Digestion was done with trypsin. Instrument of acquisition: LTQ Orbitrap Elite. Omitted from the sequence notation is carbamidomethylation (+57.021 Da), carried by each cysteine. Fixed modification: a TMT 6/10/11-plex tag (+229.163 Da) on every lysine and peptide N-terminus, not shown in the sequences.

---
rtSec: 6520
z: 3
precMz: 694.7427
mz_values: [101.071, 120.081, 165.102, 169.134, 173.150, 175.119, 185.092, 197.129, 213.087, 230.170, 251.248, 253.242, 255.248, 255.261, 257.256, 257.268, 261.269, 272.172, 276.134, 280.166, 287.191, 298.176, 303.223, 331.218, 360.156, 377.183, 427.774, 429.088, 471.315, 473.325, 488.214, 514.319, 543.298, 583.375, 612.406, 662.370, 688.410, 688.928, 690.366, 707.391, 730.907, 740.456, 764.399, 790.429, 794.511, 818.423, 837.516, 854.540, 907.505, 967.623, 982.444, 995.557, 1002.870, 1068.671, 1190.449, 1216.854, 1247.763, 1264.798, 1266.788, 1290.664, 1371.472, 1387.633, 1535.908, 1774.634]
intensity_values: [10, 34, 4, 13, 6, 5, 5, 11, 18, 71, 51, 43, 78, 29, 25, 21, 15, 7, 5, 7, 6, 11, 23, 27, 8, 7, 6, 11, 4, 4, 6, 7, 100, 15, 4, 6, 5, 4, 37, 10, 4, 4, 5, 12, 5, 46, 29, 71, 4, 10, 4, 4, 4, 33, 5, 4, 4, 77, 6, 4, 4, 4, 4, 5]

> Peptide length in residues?
14 residues in total.

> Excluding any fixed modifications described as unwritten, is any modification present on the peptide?
None to report.

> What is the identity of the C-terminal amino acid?
R = arginine.

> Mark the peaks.
b3 = 543.298, y9 = 1264.798, cleaved tag = 230.170, y5 = 854.540, b5 = 818.423, b4 = 690.366, immonium F = 120.081, y7 = 1068.671, y5-NH3 = 837.516, b1 = 331.218, a1 = 303.223, int(PD) = 213.087, int(PQK) = 583.375, int(PV-CO) = 169.134, a5 = 790.429, int(PV) = 197.129, int(PVT) = 298.176, y6 = 967.623, immonium Q = 101.071, int(PDF) = 360.156, y2 = 272.172, int(PVT-H2O) = 280.166, y5(2+) = 427.774, a4 = 662.370, int(PDFQ) = 488.214, int(FQ) = 276.134, y10-NH3(2+) = 688.410, y1 = 175.119, int(PD-CO) = 185.092, y9-NH3 = 1247.763, y3-NH3 = 612.406, y4-NH3 = 740.456

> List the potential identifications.
TPDFQPVTLPQKPR
Confidence: 0.99
Alternatives: none

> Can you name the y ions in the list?
y1, y2, y5, y6, y7 and y9.